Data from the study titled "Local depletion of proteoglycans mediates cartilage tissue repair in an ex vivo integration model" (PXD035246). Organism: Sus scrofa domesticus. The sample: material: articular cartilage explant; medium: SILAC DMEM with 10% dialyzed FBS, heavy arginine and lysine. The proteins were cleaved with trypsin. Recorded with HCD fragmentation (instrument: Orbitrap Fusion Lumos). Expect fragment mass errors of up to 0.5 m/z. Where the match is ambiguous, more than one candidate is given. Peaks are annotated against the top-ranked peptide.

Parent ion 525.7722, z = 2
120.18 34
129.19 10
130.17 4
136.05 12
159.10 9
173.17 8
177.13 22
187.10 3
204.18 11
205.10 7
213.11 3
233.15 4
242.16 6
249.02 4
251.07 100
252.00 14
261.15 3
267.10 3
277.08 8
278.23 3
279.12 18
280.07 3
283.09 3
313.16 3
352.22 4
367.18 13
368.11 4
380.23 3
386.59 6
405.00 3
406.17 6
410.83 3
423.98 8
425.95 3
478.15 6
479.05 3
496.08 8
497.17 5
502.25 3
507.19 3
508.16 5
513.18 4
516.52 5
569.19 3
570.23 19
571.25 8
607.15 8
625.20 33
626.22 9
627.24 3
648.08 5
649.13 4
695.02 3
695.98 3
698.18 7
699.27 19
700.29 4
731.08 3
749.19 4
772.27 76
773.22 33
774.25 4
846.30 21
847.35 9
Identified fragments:
120.18	F immonium
625.20	b6
177.13	a2
846.30	y8
570.23	y6
699.27	y7
626.22	b6 13C
847.35	y8 13C
496.08	y5-NH3
571.25	y6 13C
607.15	b6-H2O
242.16	y2
513.18	y5
352.22	b3
700.29	y7 13C
187.10	b2-H2O
313.16	y3
What it could be: {"GFFEGSIASK[Label:13C(6)15N(2)]": "99%"}
PTMs: a heavy SILAC label on K10
Formula: C42[13C]6H71N9[15N]2O15
Error: +2.4 ppm
Explained intensity: 32%
Bond coverage: 7 of 9
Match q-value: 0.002
Precursor neutral mass: 1049.530 Da
Stretches of unproven order: G1-F2, S9-K10